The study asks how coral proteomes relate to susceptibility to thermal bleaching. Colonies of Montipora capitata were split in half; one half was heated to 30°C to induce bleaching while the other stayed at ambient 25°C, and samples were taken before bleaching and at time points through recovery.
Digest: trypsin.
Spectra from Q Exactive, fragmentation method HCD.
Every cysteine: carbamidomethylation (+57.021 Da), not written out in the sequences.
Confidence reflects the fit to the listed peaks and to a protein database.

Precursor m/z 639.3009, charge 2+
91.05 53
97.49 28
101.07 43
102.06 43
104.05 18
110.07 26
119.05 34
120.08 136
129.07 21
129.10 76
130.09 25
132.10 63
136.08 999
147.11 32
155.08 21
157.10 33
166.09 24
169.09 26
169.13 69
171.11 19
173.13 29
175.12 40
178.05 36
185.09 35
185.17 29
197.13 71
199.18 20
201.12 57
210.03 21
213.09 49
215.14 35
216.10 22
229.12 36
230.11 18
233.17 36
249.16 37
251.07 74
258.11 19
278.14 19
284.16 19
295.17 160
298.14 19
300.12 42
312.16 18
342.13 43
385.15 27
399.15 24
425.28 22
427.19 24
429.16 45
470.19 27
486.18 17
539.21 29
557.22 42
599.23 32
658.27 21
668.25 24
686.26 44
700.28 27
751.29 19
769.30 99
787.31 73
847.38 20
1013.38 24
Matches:
#1 SPDEGAETPVYL: near certain
Molecular formula: C56H84N12O22
Calculated monoisotopic mass: 1276.5823 Da
Share of listed intensity explained: 64%
Bonds covered: 9 of 11
Peptide ends: one end was not made by the enzyme
Order taken from the database: S1-P2, P9-V10
Assignments:
101.07,internal GA-CO
102.06,E immonium
129.07,internal GA
132.10,y1
136.08,Y immonium
157.10,a2
169.13,internal PV-CO
185.09,b2
197.13,internal PV
213.09,internal PD
258.11,internal EGA
295.17,y2
300.12,b3
342.13,internal PDE
399.15,internal PDEG
429.16,b4
470.19,internal PDEGA
486.18,b5
539.21,b6-H2O
557.22,b6
599.23,internal PDEGAE
658.27,a7
668.25,b7-H2O
686.26,b7
769.30,b8-H2O
787.31,b8